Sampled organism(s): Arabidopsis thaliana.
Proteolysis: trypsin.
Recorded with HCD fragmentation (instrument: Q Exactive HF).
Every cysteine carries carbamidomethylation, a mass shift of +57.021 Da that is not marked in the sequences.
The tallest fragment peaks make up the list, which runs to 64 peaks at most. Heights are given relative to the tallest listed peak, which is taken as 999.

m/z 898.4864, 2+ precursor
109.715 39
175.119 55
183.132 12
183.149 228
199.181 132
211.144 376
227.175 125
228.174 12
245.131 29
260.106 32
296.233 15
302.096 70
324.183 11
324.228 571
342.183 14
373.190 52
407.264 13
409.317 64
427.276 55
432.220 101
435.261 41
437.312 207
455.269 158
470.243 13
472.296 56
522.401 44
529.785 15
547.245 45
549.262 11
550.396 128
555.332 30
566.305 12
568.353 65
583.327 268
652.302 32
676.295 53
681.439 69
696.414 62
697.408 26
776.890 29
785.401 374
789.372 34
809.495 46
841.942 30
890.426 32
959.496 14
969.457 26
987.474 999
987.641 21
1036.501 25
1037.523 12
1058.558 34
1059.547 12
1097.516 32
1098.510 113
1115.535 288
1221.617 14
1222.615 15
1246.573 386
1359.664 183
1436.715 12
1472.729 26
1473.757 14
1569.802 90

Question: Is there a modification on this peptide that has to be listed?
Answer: None to report.

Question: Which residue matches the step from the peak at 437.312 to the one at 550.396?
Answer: Measured gap 113.084 versus residue mass 113.084: a match to leucine or isoleucine (L/I).

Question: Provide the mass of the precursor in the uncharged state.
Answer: Taking the proton mass 1.00728 off the m/z and then multiplying by 2 gives 1794.958 Da.

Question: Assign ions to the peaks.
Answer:
175.119  y1
183.149  int. LP-CO
199.181  a2
211.144  int. LP
227.175  b2
245.131  int. LM
260.106  int. MQ
296.233  a3
324.228  b3
373.190  int. LMQ
409.317  a4
432.220  y3
437.312  b4
455.269  int. PLLM
470.243  int. LMQP
522.401  a5
547.245  y4
549.262  y9-H2O 2+
550.396  b5
583.327  int. PLLMQ
676.295  y5
681.439  b6
776.890  y13-NH3 2+
785.401  y13 2+
789.372  y6
809.495  b7
841.942  y14 2+
890.426  y7
969.457  y8-H2O
987.474  y8
1097.516  y9-H2O
1098.510  y9-NH3
1115.535  y9
1246.573  y10
1359.664  y11
1472.729  y12
1569.802  y13

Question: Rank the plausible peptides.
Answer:
1. ILPLLMQPTLEDQER (confidence 99%)

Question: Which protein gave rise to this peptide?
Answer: (thale cress) hypothetical protein (AN1_LOCUS26742, A0A654GF01), residues 500 to 514 (other genes whose proteins hold it: 2).

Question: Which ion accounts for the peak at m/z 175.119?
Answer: The peak at m/z 175.119 belongs to y1, i.e. the last residue (R), charge 1+.

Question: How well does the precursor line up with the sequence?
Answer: The computed m/z is 898.4848; the error is therefore +1.8 ppm.